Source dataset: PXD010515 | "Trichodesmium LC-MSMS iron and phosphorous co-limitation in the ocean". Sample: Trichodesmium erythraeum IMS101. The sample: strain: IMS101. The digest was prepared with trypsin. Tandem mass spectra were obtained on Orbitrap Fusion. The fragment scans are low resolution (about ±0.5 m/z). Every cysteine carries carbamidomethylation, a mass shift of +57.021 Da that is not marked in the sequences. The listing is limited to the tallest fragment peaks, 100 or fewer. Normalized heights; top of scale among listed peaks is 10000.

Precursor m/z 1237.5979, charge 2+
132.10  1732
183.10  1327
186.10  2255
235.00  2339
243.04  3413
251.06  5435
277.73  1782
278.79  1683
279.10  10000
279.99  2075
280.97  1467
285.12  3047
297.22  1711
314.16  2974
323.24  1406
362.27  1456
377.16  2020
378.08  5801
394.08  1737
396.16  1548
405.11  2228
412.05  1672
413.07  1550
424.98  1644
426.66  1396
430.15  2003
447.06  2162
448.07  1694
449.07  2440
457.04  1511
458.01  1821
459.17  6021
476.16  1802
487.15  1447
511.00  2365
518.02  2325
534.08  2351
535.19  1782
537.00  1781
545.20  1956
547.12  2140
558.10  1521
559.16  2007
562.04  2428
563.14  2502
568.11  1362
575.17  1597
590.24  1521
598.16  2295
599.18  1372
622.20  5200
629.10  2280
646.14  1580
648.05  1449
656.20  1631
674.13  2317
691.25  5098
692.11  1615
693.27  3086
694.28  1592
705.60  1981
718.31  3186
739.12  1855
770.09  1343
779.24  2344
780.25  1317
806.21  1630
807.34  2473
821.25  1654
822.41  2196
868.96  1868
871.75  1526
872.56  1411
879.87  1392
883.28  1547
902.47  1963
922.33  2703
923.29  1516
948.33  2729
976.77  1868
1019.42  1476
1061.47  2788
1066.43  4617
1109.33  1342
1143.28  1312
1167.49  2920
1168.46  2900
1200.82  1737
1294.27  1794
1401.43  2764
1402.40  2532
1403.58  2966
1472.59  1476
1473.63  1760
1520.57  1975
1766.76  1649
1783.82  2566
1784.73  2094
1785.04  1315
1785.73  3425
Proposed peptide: DYVANQPLTASFTGSDNAYNVVK (confident)
PTMs: none
Formula: C109H164N28O38
Calculated monoisotopic mass: 2473.1761 Da
Matched intensity: 36%
Bond coverage: 14 of 22
Taxon: Trichodesmium erythraeum
Order taken from the database: D1-Y2, P7-T9, S11-F12, G14-S15, N20-K23
What each peak is: 459.17 (y4+); 622.20 (y5+); 693.27 (y6+); 807.34 (y7+); 922.33 (y8+); 1066.43 (y10+); 1167.49 (y11+); 1401.43 (y13+); 1472.59 (y14+); 1783.82 (y17+); 279.10 (b2+); 378.08 (b3+); 449.07 (b4+); 563.14 (b5+); 691.25 (b6+); 1766.76 (y17-NH3+); 545.20 (b5-H2O+); 674.13 (b6-NH3+); 251.06 (a2+); 692.11 (b6+ isotope); 694.28 (y6+ isotope); 923.29 (y8+ isotope); 1402.40 (y13+ isotope); 1784.73 (y17+ isotope)